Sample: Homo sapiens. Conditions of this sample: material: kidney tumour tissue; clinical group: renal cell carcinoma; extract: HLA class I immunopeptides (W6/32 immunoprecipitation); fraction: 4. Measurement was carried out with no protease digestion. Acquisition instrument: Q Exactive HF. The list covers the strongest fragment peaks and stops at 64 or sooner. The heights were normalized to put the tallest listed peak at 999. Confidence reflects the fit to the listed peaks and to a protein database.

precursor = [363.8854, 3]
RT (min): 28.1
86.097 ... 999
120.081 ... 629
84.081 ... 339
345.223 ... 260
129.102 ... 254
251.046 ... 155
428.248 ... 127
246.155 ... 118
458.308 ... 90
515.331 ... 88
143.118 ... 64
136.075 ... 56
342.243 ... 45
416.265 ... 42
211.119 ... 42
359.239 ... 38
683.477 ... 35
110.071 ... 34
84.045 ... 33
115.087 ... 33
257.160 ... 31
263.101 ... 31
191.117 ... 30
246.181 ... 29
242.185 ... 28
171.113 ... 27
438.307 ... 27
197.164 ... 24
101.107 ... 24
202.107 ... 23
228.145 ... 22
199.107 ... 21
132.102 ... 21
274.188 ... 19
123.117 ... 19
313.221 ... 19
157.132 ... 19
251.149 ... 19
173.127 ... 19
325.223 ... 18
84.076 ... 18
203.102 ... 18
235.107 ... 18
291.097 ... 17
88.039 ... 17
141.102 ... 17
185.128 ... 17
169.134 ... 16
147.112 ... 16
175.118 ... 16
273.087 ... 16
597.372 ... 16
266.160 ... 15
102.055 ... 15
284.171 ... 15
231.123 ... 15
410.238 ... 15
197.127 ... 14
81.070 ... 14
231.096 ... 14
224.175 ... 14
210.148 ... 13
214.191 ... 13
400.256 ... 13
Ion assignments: 86.097 [immonium L/I], 120.081 [immonium F], 84.081 [immonium K-NH3], 345.223 [y3], 428.248 [b4], 458.308 [y4], 515.331 [y5], 143.118 [GL-CO internal], 257.160 [y2-NH3], 263.101 [DF internal], 242.185 [b2], 171.113 [GL internal], 101.107 [a1], 228.145 [AR internal], 274.188 [y2], 313.221 [b3], 157.132 [IA-CO internal], 235.107 [DF-CO internal], 88.039 [immonium D], 185.128 [IA internal], 410.238 [b4-H2O], 224.175 [b2-H2O], 214.191 [a2], 400.256 [a4]
Sequences that fit: {"KIADFGLARV": "high"}
Molecular formula: C50H84N14O13
Monoisotopic mass: 1088.6342 Da
Mass error: +0.1 ppm
Matched intensity: 68%
Backbone bonds with an ion: 7 of 9
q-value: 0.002
Precursor neutral mass: 1088.634 Da